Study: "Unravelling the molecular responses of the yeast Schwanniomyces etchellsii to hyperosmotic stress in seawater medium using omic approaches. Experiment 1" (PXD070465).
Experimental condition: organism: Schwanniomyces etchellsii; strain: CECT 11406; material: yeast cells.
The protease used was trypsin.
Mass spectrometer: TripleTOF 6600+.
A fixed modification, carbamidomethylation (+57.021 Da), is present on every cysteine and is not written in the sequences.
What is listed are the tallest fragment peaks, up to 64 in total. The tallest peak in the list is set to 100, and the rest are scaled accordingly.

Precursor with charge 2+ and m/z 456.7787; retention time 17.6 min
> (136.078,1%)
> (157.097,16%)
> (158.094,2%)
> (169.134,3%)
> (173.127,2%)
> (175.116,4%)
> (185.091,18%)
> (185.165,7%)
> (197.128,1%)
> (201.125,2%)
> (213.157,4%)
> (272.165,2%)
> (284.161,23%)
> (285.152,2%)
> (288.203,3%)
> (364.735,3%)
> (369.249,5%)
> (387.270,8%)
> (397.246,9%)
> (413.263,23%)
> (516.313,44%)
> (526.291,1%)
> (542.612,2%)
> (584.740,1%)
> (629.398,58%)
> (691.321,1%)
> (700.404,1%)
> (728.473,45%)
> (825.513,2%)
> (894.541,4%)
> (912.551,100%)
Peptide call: SPVIEVIR
Estimated confidence: confident
Elemental formula: C41H73N11O12
Calculated monoisotopic mass: 911.5440 Da
Precursor mass error: -1.3 ppm
Share of listed intensity explained: 95%
Backbone bonds with an ion: 7 of 7
Precursor neutral mass: 911.543 Da
Assigned peaks:
- 175.116: y1
- 288.203: y2
- 387.270: y3
- 516.313: y4
- 629.398: y5
- 728.473: y6
- 364.735: y6++
- 825.513: y7
- 413.263: y7++
- 185.091: b2
- 284.161: b3
- 397.246: b4
- 526.291: b5
- 158.094: y1-NH3
- 157.097: a2
- 369.249: a4
- 912.551: parent
- 169.134: internal PV-CO
- 185.165: internal VI-CO
- 197.128: internal PV
- 213.157: internal VI